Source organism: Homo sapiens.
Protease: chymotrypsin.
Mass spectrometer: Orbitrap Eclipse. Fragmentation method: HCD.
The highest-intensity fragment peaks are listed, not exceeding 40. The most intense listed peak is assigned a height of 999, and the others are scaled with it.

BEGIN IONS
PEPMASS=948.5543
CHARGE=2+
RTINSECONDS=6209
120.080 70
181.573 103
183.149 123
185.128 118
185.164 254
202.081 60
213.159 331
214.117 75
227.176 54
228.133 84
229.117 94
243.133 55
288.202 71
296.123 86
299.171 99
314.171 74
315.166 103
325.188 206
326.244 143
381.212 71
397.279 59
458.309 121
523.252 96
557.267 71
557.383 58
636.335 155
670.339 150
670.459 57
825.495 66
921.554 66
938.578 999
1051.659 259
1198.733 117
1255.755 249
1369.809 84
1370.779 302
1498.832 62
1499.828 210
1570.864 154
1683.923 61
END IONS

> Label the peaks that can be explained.
288.202 = y2 +RL, 458.309 = y4 +GI, 557.383 = y5 +V, 670.459 = y6 +L, 938.578 = y9 +PGN, 1051.659 = y10 +L, 1198.733 = y11 +F, 1255.755 = y12 +G, 1370.779 = y13 +N[+0.9840], 1499.828 = y14 +E, 1570.864 = y15 +A, 1683.923 = y16 +L, 213.159 = b2 +VI, 326.244 = b3 +L, 397.279 = b4 +A, 921.554 = y9-NH3, 185.164 = a2, 185.128 = int. LA, 227.176 = int. IL, 228.133 = int. NL, 314.171 = int. LAE, 120.080 = immonium F

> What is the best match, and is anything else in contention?
VILAEN[+0.9840]GFLPGNLVGIRL [near certain, 99%]

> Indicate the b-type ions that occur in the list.
b2, b3 and b4.